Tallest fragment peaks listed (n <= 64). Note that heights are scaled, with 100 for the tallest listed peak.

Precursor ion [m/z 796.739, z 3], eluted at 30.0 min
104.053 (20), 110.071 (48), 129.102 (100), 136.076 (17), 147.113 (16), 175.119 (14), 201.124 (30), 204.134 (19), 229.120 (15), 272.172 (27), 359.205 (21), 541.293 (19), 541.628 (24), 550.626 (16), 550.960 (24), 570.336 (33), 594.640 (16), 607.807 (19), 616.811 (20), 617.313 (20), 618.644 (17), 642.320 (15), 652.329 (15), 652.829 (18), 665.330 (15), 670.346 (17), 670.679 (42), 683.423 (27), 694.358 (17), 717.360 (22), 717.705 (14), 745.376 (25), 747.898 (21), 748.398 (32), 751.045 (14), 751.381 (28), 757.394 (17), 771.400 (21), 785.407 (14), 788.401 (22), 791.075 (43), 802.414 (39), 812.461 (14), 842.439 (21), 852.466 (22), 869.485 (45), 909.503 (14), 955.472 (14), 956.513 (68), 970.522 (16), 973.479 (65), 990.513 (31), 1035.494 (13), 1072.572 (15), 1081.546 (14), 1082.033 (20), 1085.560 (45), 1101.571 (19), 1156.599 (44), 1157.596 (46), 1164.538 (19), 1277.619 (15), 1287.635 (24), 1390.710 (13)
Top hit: EVISRADAMKMAESGELGALGPR (0.99)
Calculated mass: 2387.1937 Da
Share of listed intensity explained: 44%
Bond coverage: 14 of 22
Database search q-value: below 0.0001
Organism: Akkermansia muciniphila
Observed mass: 2387.195 Da
Order taken from the database: E1-V2, I3-D7, G18-G21
Ion assignments:
104.053 20 immonium M
110.071 48 ?
129.102 100 ?
136.076 17 ?
147.113 16 ?
175.119 14 y1
201.124 30 a2
204.134 19 ?
229.120 15 b2
272.172 27 y2
359.205 21 ?
541.293 19 ?
541.628 24 ?
550.626 16 ?
550.960 24 ?
570.336 33 y6
594.640 16 ?
607.807 19 b11-18^2
616.811 20 b11^2
617.313 20 b11^2 13C
618.644 17 ?
642.320 15 ?
652.329 15 b12^2
652.829 18 b12^2 13C
665.330 15 ?
670.346 17 ?
670.679 42 ?
683.423 27 y7
694.358 17 ?
717.360 22 ?
717.705 14 ?
745.376 25 ?
747.898 21 ?
748.398 32 ?
751.045 14 ?
751.381 28 ?
757.394 17 ?
771.400 21 b7
785.407 14 ?
788.401 22 ?
791.075 43 ?
802.414 39 ?
812.461 14 y8
842.439 21 b8
852.466 22 y9-17
869.485 45 y9
909.503 14 ?
955.472 14 b9-18
956.513 68 y10
970.522 16 ?
973.479 65 b9
990.513 31 ?
1035.494 13 ?
1072.572 15 ?
1081.546 14 ?
1082.033 20 ?
1085.560 45 y11
1101.571 19 b10
1156.599 44 y12
1157.596 46 y12 13C
1164.538 19 ?
1277.619 15 ?
1287.635 24 y13
1390.710 13 ?

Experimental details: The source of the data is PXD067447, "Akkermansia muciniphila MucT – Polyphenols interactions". Source organism: Akkermansia muciniphila ATCC BAA-835. Proteolysis was carried out with trypsin. Instrument = Orbitrap Exploris 480; fragmentation = HCD.